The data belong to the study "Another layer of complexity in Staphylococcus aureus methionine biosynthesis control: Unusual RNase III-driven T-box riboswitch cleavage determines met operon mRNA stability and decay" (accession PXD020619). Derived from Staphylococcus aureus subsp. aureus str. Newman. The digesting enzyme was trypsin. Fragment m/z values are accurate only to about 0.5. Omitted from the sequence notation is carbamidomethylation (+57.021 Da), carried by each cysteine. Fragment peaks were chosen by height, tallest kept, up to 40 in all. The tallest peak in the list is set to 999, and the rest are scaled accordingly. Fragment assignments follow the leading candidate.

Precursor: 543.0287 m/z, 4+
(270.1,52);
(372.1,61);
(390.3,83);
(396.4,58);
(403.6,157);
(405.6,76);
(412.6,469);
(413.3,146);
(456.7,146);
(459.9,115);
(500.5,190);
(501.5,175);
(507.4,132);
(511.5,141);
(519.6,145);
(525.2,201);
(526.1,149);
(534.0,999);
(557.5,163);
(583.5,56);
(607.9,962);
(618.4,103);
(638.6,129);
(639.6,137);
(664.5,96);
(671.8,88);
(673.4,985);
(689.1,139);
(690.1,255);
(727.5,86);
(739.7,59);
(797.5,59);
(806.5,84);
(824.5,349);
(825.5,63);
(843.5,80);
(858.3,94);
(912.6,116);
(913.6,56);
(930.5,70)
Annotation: 405.6 [b12³⁺], 412.6 [y8²⁺], 583.5 [y5], 607.9 [b12²⁺], 639.6 [b19³⁺], 664.5 [b13-H2O²⁺], 673.4 [b13²⁺], 727.5 [y7], 806.5 [y8-H2O], 824.5 [y8], 825.5 [y8 iso1], 843.5 [b17²⁺], 930.5 [a9]
Best candidate: ADK(+8)SNPSHIGAQMPGSVTEVK(+8)
Confidence: very likely
Matched intensity: 45% | Backbone bonds with an ion: 6 of 20 | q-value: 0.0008 | Protein: Pyruvate carboxylase (pycA, A0A0H3JRU9) | Protein positions: 1072-1092 | Taxon: Staphylococcus aureus | Order not shown by the fragments: A1-Q12, G15-S16, T18-E19, V20-K21